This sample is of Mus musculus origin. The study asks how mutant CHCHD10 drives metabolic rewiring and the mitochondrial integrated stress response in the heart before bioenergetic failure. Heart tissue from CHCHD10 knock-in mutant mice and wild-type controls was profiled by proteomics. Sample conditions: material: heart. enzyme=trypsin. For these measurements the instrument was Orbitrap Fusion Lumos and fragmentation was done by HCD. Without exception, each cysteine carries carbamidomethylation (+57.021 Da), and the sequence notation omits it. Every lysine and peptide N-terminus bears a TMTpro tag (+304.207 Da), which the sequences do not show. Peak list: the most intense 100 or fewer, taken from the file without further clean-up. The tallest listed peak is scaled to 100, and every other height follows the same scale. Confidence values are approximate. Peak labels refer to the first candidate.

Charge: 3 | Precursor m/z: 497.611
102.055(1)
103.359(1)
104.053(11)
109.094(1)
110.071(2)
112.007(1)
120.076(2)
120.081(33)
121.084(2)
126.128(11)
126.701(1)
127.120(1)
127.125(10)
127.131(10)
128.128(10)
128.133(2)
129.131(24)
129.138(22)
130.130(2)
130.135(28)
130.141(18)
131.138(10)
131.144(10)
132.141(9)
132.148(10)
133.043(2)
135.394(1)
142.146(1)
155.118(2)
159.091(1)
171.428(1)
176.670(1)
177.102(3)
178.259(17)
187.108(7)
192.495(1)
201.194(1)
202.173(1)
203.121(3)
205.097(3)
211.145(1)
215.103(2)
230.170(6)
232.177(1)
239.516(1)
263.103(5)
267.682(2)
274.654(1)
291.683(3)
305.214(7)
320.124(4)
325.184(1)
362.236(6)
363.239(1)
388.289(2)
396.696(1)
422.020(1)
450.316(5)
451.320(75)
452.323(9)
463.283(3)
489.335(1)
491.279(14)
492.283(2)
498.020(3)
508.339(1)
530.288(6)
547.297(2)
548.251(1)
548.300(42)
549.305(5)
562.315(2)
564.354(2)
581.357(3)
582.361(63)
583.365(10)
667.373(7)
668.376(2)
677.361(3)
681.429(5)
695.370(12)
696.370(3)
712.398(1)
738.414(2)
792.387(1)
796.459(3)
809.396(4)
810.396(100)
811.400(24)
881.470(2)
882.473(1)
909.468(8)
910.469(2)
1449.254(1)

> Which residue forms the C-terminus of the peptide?
K, lysine.

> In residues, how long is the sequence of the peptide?
8 residues long.

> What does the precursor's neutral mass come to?
1489.811 Da, i.e. (m/z − 1.00728) × 3.

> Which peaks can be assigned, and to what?
451.32 y1, 582.36 y2, 291.68 y2(2+), 681.43 y3, 796.46 y4, 362.24 b1, 491.28 b2, 548.30 b3, 695.37 b4, 810.40 b5, 909.47 b6, 564.35 y2-18, 530.29 b3-18, 677.36 b4-18, 792.39 b5-18, 463.28 a2, 667.37 a4, 881.47 a6, 177.10 int(GF-28), 187.11 int(DV-28), 205.10 int(GF), 215.10 int(DV), 263.10 int(FD), 320.12 int(GFD), 102.06 imm E, 104.05 imm M, 120.08 imm F, 305.21 cleaved tag, 126.13 reporter ion, 127.12 reporter ion, 127.13 reporter ion, 127.13 reporter ion, 128.13 reporter ion, 128.13 reporter ion, 129.13 reporter ion, 129.14 reporter ion, 130.13 reporter ion, 130.14 reporter ion, 130.14 reporter ion, 131.14 reporter ion, 131.14 reporter ion, 132.14 reporter ion, 132.15 reporter ion, 121.08 imm F isotope, 363.24 b1 isotope, 452.32 y1 isotope, 492.28 b2 isotope, 549.31 b3 isotope, 583.37 y2 isotope, 668.38 a4 isotope, 696.37 b4 isotope, 811.40 b5 isotope, 882.47 a6 isotope, 910.47 b6 isotope

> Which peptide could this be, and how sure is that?
GEGFDVMK
Chance of being right: 99%